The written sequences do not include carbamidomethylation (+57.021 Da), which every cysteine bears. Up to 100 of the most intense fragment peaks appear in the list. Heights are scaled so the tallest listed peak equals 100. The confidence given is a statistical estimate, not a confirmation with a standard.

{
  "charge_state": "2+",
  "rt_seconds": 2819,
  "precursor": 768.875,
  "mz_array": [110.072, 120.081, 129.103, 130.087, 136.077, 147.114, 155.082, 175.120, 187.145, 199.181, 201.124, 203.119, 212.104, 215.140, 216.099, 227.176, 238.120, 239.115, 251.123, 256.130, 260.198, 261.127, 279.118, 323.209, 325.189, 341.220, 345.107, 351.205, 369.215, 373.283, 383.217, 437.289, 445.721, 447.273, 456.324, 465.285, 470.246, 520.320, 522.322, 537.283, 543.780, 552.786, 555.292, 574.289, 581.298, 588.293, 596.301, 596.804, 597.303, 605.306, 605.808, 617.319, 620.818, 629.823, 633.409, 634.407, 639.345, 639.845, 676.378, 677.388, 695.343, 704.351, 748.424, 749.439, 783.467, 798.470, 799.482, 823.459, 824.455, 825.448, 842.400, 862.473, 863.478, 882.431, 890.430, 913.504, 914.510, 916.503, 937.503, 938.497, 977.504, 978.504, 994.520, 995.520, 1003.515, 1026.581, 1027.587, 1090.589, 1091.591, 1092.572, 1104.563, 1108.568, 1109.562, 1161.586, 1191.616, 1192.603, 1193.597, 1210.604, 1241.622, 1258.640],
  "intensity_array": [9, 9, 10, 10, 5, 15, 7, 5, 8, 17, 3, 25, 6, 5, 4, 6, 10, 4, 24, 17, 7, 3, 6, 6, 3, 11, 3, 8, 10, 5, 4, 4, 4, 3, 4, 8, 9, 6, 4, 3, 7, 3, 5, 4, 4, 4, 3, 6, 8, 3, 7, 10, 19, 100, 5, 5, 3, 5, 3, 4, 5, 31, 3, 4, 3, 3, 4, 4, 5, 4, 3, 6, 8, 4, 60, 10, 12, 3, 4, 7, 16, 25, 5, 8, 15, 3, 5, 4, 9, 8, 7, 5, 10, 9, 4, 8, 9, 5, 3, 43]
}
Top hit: FMPGTIWSFSHAR
Confidence: 99%
Could also be: none found
Mods: none | Elemental formula: C72H101N19O17S | Calculated mass: 1535.7344 Da | Cleavages seen: 11 of 12 | Source protein: Non-homologous end joining factor IFFO1 (IFFO1, Q0D2I5) | Position in protein: 191-203 | Species: Homo sapiens | Stretches of unproven order: H11-A12
Peak labels:
- y(1), 175.120
- y(3), 383.217
- y(4), 470.246
- y(5), 617.319
- y(6), 704.351
- y(7), 890.430
- y(7) 2+, 445.721
- y(8), 1003.515
- y(9), 1104.563
- y(9) 2+, 552.786
- y(10), 1161.586
- y(10) 2+, 581.298
- y(11), 1258.640
- y(11) 2+, 629.823
- y(12) 2+, 695.343
- b(2), 279.118
- y(9)-H2O 2+, 543.780
- y(11)-NH3, 1241.622
- y(11)-H2O 2+, 620.818
- a(2), 251.123
- int(PG), 155.082
- int(TI-CO), 187.145
- int(TI), 215.140
- int(PGT-H2O), 238.120
- int(PGT), 256.130
- int(PGTI), 369.215
- int(PGTIW), 555.292
- imm H, 110.072
- imm F, 120.081

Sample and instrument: organism=Homo sapiens. Cleavage enzyme: trypsin. Note that fragmentation was by HCD.